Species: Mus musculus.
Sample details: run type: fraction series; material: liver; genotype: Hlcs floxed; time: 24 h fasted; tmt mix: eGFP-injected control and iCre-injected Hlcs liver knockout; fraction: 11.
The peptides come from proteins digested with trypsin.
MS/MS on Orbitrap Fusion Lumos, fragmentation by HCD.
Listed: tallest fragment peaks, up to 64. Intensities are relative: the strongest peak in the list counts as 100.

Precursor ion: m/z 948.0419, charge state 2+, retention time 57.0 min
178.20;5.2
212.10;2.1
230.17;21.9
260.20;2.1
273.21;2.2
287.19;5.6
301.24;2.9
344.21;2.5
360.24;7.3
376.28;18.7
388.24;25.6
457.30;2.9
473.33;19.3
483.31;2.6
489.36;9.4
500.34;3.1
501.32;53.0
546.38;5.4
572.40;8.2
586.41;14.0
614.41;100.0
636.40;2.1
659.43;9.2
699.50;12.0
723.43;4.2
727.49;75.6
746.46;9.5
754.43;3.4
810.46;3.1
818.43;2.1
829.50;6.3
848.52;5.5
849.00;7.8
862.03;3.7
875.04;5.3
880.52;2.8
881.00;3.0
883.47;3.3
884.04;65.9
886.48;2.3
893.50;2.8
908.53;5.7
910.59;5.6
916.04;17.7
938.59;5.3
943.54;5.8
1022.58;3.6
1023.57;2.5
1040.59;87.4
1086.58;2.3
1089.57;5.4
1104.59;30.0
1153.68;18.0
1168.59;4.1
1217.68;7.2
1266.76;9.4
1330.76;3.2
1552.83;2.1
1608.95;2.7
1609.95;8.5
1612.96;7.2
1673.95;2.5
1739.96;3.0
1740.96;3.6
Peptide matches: {"[TMT6plex]-GTILLPNM[Oxidation]SSM[Oxidation]LK[TMT6plex]": "possible", "[TMT6plex]-GTILIPNM[Oxidation]SSM[Oxidation]LK[TMT6plex]": "possible"}
Mass alone cannot separate the I and L versions.
Fragment assignments for the first candidate:
376.28 → y1+
489.36 → y2+
636.40 → y3+
723.43 → y4+
810.46 → y5+
1168.59 → y8+
754.43 → y11++
287.19 → b1+
388.24 → b2+
501.32 → b3+
614.41 → b4+
727.49 → b5+
938.59 → b7+
572.40 → y3-CH4SO+
659.43 → y4-CH4SO+
746.46 → y5-CH4SO+
893.50 → y6-CH4SO+
1104.59 → y8-CH4SO+
1217.68 → y9-CH4SO+
1330.76 → y10-CH4SO+
483.31 → b3-H2O+
360.24 → a2+
473.33 → a3+
586.41 → a4+
699.50 → a5+
910.59 → a7+
916.04 → parent-CH4SO++
212.10 → internal PN
230.17 → intact tag